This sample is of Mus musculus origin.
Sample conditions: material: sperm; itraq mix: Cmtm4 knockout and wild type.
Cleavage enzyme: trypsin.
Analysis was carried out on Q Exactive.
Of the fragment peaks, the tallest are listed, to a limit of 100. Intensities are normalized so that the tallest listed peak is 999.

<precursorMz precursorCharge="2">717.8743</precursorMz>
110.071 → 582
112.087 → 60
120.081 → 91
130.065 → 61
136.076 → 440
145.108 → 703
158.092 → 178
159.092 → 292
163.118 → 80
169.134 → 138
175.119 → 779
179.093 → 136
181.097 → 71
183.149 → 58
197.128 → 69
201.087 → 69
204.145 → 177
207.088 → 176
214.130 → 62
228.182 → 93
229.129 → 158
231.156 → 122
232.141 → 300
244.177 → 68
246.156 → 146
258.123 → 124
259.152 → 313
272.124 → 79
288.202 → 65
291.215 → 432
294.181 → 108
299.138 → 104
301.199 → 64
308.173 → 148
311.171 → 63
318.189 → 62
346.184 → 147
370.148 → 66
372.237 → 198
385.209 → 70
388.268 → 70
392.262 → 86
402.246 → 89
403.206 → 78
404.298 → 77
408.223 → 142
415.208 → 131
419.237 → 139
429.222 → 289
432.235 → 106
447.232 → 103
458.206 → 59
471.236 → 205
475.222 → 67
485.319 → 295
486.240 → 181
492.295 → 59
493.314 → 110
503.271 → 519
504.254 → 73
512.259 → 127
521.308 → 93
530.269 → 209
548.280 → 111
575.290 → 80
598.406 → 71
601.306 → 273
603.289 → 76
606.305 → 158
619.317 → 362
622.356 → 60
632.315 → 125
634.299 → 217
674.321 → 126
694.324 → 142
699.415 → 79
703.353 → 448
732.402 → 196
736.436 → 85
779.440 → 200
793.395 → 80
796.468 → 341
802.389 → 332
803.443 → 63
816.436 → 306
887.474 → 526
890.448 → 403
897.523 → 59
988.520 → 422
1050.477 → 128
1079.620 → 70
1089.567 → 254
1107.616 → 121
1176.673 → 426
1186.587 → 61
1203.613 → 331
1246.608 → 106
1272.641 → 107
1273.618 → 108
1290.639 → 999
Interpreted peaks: y1 +R at 175.119 | y2 +A at 246.156 | y3 +W at 432.235 | y4 +A at 503.271 | y5 +E at 632.315 | y6 +A at 703.353 | y7 +I at 816.436 | y8 +A at 887.474 | y9 +T at 988.520 | y10 +T at 1089.567 | y11 +N at 1203.613 | b1 +(itraq4)-S at 232.141 | b2 +N at 346.184 | b3 +T at 447.232 | b4 +T at 548.280 | b5 +A at 619.317 | b6 +I at 732.402 | b7 +A at 803.443 | y1-NH3 at 158.092 | y2-NH3 at 229.129 | y3-NH3 at 415.208 | y11-NH3 at 1186.587 | b3-H2O at 429.222 | b4-H2O at 530.269 | b5-H2O at 601.306 | a1 at 204.145 | a2 at 318.189 | a3 at 419.237 | internal AEA at 272.124 | internal AIAE at 385.209 | internal AEAW at 458.206 | imm. R-NH3 at 112.087 | imm. W at 159.092 | cleaved tag at 145.108
Peptide: (itraq4)-SNTTAIAEAWAR
Probability correct: 0.99
Explained intensity: 44%
Neutral mass: 1433.734 Da
Cleavage: one end was not made by the enzyme
Order not fixed by the main ion series: none